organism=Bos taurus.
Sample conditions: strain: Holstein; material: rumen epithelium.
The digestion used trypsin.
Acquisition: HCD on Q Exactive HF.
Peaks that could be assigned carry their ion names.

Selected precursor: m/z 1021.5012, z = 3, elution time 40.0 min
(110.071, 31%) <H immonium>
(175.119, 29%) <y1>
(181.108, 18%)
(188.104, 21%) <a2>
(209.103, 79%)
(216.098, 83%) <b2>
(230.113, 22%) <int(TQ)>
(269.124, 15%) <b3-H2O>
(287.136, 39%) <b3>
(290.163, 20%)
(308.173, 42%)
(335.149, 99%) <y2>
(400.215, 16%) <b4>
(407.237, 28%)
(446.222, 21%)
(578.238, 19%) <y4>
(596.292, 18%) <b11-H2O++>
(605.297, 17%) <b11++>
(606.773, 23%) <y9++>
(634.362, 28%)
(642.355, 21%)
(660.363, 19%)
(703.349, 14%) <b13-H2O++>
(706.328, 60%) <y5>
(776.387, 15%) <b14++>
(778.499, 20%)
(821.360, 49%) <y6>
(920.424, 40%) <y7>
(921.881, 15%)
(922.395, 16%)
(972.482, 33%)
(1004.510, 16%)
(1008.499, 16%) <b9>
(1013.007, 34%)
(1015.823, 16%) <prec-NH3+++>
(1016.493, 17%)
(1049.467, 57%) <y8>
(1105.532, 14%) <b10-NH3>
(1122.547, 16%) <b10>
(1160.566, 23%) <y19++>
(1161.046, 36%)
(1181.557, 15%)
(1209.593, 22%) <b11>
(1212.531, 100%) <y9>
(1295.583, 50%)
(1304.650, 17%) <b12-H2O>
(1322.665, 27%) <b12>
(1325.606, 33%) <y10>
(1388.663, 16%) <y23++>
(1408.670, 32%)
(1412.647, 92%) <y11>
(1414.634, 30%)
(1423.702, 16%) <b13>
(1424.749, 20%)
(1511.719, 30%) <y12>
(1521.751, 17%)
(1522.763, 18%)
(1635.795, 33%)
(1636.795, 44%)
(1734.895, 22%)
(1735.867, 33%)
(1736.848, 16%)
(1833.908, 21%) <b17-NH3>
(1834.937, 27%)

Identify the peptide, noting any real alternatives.
NTALETLHQNSITQVSIYEVDKQDC[Carbamidomethyl]R
Reliability: 0.99

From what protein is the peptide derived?
Actin-related protein 2/3 complex subunit 1A (ARPC1A, Q1JP79), residues 316 to 341.

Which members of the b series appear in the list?
b2, b3, b4, b9, b10, b11, b12, b13 and b14.